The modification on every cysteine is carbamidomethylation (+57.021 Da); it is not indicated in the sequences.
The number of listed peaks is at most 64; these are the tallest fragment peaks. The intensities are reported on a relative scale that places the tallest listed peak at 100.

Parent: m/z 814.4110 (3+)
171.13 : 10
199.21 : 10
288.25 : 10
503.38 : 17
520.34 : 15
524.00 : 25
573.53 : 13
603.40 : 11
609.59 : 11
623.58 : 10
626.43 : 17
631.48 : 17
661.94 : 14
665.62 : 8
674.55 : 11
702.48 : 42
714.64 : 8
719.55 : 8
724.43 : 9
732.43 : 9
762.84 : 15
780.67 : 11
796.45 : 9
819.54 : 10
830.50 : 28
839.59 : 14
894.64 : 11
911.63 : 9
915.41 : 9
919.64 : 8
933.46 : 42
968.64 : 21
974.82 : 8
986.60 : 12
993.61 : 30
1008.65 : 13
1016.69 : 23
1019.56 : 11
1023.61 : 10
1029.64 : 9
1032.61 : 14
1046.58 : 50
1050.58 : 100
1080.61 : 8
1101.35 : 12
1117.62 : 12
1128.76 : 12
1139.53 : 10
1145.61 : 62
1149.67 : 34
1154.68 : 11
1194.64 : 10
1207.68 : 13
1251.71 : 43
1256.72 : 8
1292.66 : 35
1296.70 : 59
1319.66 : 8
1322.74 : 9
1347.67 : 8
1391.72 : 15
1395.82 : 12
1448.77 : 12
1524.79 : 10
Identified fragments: 503.38 -> y5 | 631.48 -> y6 +Q | 702.48 -> y7 +A | 830.50 -> y8 +Q | 993.61 -> y9 +Y | 1050.58 -> y10 +G | 1149.67 -> y11 +V | 1296.70 -> y12 +F | 1395.82 -> y13 +V | 520.34 -> b5 | 732.43 -> b7 +PD | 819.54 -> b8 +S | 933.46 -> b9 +N | 1046.58 -> b10 +L | 524.00 -> b10++ | 1145.61 -> b11 +V | 573.53 -> b11++ | 1292.66 -> b12 +F | 1391.72 -> b13 +V | 1448.77 -> b14 +G | 1032.61 -> y10-H2O | 915.41 -> b9-H2O
Best candidate: HIGPDPDSNLVFVGYQAQGTLGR (almost certain, 99%)
Calculated mass: 2440.2135 Da; Mass error: -1.0 ppm; Explained intensity: 57%; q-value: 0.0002; Observed mass: 2440.211 Da; Order not fixed by the main ion series: H1-D5, P6-D7, G19-R23

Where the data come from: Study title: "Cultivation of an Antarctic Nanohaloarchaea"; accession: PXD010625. Sample details: run type: fraction series; organism: Candidatus Nanohaloarchaeum antarcticus with Halorubrum lacusprofundi (enrichment co-culture); material: cells (whole cell protein extract); extract: SDS-PAGE gel slice, in-gel trypsin digest; fraction: gel slice 52-95 kDa. Proteins were subjected to digestion with trypsin. Instrument used: Orbitrap Fusion Lumos. Fragment m/z values are accurate only to about 0.5.